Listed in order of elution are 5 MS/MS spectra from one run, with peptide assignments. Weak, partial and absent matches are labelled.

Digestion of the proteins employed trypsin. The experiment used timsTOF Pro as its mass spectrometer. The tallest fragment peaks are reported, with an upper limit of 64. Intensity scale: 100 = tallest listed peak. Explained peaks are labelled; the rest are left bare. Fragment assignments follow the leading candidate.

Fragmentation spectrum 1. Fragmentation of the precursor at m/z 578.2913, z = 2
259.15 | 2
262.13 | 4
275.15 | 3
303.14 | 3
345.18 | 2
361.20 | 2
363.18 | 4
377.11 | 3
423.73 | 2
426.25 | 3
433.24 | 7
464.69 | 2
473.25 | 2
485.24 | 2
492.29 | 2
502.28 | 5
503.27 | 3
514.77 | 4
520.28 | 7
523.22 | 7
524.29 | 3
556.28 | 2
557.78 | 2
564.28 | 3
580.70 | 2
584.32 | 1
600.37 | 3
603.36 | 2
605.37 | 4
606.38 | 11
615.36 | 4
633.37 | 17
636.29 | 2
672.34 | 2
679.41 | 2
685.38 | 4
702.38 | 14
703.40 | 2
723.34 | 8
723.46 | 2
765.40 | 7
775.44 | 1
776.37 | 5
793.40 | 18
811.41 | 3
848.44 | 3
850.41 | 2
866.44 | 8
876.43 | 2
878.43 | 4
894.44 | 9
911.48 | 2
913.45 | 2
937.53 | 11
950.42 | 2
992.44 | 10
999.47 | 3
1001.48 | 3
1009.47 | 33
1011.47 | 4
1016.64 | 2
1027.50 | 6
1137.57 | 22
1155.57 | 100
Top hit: no peptide assigned

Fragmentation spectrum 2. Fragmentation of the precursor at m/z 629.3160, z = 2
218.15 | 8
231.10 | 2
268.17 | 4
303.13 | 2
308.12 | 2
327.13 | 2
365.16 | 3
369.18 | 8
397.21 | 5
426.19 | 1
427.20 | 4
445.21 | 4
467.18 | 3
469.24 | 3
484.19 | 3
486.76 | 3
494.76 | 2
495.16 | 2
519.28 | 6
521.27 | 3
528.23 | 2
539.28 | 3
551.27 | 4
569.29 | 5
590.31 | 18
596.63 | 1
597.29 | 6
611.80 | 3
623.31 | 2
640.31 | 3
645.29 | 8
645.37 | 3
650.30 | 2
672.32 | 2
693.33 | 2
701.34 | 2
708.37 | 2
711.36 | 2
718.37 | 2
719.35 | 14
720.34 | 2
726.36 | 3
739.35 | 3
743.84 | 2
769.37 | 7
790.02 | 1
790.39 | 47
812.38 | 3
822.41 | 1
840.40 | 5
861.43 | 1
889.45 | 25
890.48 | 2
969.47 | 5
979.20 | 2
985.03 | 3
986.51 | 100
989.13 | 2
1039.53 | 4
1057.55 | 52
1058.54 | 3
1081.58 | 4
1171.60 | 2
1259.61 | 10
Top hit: unidentified

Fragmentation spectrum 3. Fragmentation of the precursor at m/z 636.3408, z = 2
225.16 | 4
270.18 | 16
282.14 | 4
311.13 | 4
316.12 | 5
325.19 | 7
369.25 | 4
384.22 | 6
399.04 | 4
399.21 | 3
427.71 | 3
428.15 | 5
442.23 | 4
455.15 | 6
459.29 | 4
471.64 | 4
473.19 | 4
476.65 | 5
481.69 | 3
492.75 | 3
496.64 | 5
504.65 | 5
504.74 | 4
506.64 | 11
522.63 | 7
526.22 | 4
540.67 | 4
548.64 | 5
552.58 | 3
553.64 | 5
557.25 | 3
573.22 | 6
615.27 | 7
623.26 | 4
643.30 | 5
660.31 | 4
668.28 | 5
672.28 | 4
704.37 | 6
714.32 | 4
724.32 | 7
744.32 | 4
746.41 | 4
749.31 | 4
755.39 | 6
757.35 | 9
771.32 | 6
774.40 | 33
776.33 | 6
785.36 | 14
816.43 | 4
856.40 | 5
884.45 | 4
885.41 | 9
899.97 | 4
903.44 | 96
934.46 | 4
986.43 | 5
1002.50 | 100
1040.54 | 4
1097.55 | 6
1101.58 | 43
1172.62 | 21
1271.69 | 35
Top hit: none found

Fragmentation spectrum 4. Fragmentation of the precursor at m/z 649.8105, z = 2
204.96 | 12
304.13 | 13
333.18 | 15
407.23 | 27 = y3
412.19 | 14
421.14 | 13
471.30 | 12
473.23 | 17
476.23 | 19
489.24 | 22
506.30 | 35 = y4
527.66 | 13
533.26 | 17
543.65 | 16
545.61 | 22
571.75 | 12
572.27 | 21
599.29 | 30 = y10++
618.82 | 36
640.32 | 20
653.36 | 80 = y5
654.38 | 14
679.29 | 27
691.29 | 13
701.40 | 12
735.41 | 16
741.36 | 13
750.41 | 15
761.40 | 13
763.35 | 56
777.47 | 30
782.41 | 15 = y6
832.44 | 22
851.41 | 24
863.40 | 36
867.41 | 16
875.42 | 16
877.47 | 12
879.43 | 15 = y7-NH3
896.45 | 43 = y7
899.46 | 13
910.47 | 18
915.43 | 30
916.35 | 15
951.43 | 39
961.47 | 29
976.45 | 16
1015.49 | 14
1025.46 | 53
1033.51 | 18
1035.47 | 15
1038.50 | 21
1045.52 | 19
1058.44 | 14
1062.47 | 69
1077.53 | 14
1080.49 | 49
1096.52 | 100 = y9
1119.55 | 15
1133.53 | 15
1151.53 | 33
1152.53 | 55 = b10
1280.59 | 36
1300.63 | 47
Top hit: TTAENEFVM(ox)LK, probability 95%
Calculated monoisotopic mass: 1297.6224 Da
Precursor error: -12.3 ppm

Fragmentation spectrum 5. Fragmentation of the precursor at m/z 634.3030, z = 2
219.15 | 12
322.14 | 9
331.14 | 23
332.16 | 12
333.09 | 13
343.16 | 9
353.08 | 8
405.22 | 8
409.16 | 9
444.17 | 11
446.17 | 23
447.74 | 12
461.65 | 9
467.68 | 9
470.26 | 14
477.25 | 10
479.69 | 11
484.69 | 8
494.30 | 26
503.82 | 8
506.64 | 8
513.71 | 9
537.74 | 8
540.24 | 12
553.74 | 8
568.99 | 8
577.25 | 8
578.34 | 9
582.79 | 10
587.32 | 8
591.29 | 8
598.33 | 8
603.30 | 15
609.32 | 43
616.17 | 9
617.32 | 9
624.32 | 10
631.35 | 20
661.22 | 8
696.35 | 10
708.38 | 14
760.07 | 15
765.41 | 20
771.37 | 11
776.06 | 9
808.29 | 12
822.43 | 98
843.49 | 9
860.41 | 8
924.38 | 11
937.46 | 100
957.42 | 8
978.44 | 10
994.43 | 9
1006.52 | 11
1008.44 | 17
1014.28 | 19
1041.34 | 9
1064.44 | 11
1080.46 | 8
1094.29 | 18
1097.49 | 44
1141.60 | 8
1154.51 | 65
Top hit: no reliable match